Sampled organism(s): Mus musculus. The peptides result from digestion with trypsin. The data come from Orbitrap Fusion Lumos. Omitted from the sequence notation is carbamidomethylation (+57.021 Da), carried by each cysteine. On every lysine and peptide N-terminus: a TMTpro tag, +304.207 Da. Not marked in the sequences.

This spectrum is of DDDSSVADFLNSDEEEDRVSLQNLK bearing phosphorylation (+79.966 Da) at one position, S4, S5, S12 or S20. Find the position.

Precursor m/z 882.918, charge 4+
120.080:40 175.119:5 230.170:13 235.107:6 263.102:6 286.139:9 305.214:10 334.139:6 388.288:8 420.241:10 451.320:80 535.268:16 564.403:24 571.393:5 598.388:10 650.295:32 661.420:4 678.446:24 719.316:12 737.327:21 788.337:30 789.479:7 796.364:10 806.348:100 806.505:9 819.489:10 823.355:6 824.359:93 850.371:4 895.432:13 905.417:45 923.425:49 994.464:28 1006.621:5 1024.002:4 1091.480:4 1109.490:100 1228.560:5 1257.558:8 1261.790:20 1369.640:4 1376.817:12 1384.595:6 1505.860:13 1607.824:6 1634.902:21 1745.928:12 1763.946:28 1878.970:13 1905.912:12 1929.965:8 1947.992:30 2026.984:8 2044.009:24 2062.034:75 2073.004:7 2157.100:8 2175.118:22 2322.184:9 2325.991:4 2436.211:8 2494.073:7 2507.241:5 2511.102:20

Evidence: b5 at 824.359, b6 at 923.425 and b8 at 1109.490. Fits S12. Does not fit S5. When tested against b5 at 824.359, b6 at 923.425 and b8 at 1109.490, the placement at S12 holds and the placement at S4 does not. There is a fit between y8 at 1261.790, y11 at 1634.902 and y12 at 1763.946 and S12, and none between y8 at 1261.790, y11 at 1634.902 and y12 at 1763.946 and S20. Assigned site S12: DDDSSVADFLNS(ph)DEEEDRVSLQNLK.

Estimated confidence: firm, 99%
Interpreted peaks: y1 at 451.320 | y2 at 564.403 | y3 at 678.446 | y4 at 806.505 | y6 at 1006.621 | y8 at 1261.790 | y9 at 1376.817 | y10 at 1505.860 | y11 at 1634.902 | y12 at 1763.946 | y13 at 1878.970 | b1 at 420.241 | b2 at 535.268 | b3 at 650.295 | b4 at 737.327 | b5 at 824.359 | b6 at 923.425 | b7 at 994.464 | b8 at 1109.490 | b10 at 1369.640 | y3-NH3 at 661.420 | y4-NH3 at 789.479 | y12-H2O at 1745.928 | y14-H3PO4 at 1947.992 | y15-H3PO4 at 2062.034 | y16-H3PO4 at 2175.118 | y17-H3PO4 at 2322.184 | b4-H2O at 719.316 | b5-H2O at 806.348 | b6-H2O at 905.417 | b8-H2O at 1091.480 | b18-H3PO4 at 2325.991 | a5 at 796.364 | a6 at 895.432 | int. DF-CO at 235.107 | int. DF at 263.102 | int. VAD at 286.139 | int. ADF at 334.139 | imm. F at 120.080 | whole tag at 305.214